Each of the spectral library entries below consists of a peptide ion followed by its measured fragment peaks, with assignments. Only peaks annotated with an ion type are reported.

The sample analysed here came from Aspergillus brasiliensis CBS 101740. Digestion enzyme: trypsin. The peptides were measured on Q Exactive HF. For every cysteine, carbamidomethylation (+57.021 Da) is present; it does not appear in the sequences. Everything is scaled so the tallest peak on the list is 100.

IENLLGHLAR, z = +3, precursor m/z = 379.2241
- m/z = 86.097 abundance = 100 label = imm. L/I
- m/z = 102.055 abundance = 10 label = imm. E
- m/z = 175.118 abundance = 24 label = y1
- m/z = 215.138 abundance = 14 label = a2
- m/z = 244.090 abundance = 14 label = internal EN
- m/z = 246.156 abundance = 11 label = y2
- m/z = 248.651 abundance = 10 label = y4^2
- m/z = 357.176 abundance = 8 label = b3
- m/z = 359.239 abundance = 12 label = y3
- m/z = 496.295 abundance = 9 label = y4
- m/z = 553.318 abundance = 41 label = y5
- m/z = 666.402 abundance = 28 label = y6
- m/z = 779.487 abundance = 10 label = y7
Conf.: very strong, 99%